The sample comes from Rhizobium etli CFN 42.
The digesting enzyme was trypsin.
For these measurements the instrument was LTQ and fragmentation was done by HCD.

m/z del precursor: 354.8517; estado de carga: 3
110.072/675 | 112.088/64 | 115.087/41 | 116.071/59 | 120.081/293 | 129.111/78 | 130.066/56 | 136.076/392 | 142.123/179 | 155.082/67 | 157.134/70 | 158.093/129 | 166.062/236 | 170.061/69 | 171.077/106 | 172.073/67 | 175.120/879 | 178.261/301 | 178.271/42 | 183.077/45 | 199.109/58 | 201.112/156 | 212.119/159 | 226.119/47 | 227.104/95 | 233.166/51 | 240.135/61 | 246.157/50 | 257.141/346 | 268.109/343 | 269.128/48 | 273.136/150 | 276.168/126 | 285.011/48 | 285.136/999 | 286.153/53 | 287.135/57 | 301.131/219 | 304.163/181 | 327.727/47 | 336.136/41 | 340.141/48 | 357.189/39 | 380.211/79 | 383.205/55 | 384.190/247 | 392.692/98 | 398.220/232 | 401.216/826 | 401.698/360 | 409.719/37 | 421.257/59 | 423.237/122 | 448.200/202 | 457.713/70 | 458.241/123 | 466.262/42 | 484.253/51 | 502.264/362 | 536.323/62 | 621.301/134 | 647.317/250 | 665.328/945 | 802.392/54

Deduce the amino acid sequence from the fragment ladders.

Converting the precursor at m/z 354.8517 (3+) to neutral mass gives 1061.533 Da.

y ladder, read from the C-terminal end, beginning with water plus a proton (19.018):
y1 175.120: +156.102 = R
y2 304.163: +129.043 = E
y3 401.216: +97.053 = P
y4 502.264: +101.048 = T
y5 665.328: +163.064 = Y
y6 802.392: +137.064 = H
Gap between the last y ion and the whole peptide (MH+): 260.15 = possibly F + L/I

Together the steps give <260.15>HYTPER, with each open stretch written as its mass.

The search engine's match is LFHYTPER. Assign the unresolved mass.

260.15: LF, 260.152 by calculation
The peptide's calculated mass is 1061.529 Da.

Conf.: almost certain, 99%
Peak annotations: imm. H (110.072); imm. R-NH3 (112.088); imm. F (120.081); imm. Y (136.076); y1-NH3+ (158.093); y1+ (175.120); TP internal (199.109); y3++ (201.112); PE internal (227.104); a2+ (233.166); FH-CO internal (257.141); HY-CO internal (273.136); FH internal (285.136); y2-H2O+ (286.153); y2-NH3+ (287.135); HY internal (301.131); y2+ (304.163); b3-H2O+ (380.211); y3-H2O+ (383.205); y3-NH3+ (384.190); y6-H2O++ (392.692); b3+ (398.220); y3+ (401.216); y6++ (401.698); FHY internal (448.200); y4-H2O+ (484.253); y4+ (502.264); y5-H2O+ (647.317); y5+ (665.328); y6+ (802.392)